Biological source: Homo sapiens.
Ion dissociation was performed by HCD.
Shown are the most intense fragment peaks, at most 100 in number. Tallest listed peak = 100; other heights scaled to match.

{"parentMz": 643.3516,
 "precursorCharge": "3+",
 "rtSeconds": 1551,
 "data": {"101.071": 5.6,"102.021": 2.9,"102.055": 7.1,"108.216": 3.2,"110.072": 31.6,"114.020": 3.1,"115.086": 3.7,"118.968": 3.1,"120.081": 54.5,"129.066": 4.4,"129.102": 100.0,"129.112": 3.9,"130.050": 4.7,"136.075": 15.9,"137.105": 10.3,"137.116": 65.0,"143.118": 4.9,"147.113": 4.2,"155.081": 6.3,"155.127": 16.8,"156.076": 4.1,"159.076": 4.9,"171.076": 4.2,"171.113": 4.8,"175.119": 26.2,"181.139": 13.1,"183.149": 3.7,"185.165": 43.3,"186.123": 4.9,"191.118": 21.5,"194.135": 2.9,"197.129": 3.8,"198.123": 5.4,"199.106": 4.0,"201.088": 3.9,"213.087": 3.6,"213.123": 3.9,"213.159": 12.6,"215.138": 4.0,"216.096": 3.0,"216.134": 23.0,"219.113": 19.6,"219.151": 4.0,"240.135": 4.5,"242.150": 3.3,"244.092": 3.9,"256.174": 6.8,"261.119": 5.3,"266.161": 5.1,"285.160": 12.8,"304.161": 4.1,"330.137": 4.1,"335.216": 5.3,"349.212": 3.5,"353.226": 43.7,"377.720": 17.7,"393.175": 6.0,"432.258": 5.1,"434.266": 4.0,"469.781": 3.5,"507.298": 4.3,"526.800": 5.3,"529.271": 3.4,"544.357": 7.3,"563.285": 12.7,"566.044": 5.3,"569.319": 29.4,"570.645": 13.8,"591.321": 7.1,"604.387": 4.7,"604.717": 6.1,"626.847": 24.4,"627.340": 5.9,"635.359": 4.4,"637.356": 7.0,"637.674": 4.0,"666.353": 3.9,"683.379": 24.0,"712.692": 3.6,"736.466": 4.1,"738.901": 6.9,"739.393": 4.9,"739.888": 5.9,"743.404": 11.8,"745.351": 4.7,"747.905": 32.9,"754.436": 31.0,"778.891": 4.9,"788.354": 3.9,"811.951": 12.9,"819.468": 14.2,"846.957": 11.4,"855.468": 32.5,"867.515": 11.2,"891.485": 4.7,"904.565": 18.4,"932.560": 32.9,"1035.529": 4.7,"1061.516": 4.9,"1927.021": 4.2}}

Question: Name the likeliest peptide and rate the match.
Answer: FASKEIAENALGKHKER
Certainty: 99%
Also possible: none in contention

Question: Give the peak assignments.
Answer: 120.081 = F immonium | 747.905 = y13++ | 855.468 = y15++ | 110.072 = H immonium | 754.436 = y6 | 569.319 = y4 | 175.119 = y1 | 626.847 = y11++ | 683.379 = y12++ | 216.134 = int(SK) | 191.118 = a2 | 219.113 = b2 | 377.720 = y6++ | 570.645 = y15+++ | 811.951 = y14++ | 285.160 = y4++ | 563.285 = b5 | 846.957 = y15-NH3++ | 867.515 = y7 | 591.321 = y10++ | 102.055 = E immonium | 637.356 = parent-H2O+++ | 738.901 = y13-H2O++ | 739.888 = b14-H2O++ | 198.123 = int(SK-H2O) | 526.800 = y9++ | 432.258 = y3 | 266.161 = int(KH) | 739.393 = y13-NH3++ | 143.118 = int(LG-CO) | 1061.516 = b10 | 159.076 = int(AS) | 186.123 = int(GK) | 171.113 = int(LG) | 304.161 = y2 | 434.266 = y7++ | 637.674 = parent-NH3+++ | 244.092 = int(EN) | 201.088 = int(AE) | 129.112 = R immonium | 469.781 = y8++ | 349.212 = y5++ | 242.150 = int(ALG) | 216.096 = int(EN-CO)